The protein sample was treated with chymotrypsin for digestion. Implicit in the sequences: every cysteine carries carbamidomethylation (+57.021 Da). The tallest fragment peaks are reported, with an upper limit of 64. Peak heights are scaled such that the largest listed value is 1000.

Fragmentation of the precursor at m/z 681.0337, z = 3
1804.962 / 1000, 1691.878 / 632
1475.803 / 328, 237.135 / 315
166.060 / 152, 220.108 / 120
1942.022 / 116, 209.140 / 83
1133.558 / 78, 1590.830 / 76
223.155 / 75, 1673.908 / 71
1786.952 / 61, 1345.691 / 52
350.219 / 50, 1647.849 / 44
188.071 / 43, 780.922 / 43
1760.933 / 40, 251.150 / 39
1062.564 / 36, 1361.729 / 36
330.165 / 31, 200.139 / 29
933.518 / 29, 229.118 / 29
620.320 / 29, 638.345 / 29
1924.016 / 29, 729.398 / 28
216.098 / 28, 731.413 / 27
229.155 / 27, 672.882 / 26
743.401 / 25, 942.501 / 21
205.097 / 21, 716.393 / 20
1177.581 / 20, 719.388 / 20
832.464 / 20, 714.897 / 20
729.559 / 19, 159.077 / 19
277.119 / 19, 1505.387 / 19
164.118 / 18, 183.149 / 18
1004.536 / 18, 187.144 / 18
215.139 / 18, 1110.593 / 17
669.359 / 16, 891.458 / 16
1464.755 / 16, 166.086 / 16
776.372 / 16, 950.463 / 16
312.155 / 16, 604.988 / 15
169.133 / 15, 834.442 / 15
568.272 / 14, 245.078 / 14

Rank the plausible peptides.
- VHITDISGRETIVRVTGGM (99%)

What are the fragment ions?
  159.077 int(TG)
  187.144 int(IT-CO)
  209.140 a2
  215.139 int(IT)
  216.098 int(TGG)
  223.155 int(HI-CO)
  229.118 int(DI)
  237.135 b2
  251.150 int(HI)
  312.155 int(ITD-H2O)
  330.165 int(ITD)
  350.219 b3
  620.320 y6
  638.345 y12^2
  719.388 y7
  729.398 y14-H2O^2
  780.922 b14-NH3^2
  933.518 y9
  1062.564 y10
  1345.691 y13-NH3
  1475.803 y14
  1590.830 y15
  1691.878 y16
  1786.952 y17-H2O
  1804.962 y17
  1924.016 y18-H2O
  1942.022 y18

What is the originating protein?
Small ribosomal subunit protein uS11 (rps-14, P48150), residues 43 to 61.

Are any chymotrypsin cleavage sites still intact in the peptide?
No.

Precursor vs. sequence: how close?
The computed m/z is 681.0335; the error is therefore +0.3 ppm.

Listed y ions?
y6, y7, y9, y10, y12, y14, y15, y16, y17 and y18.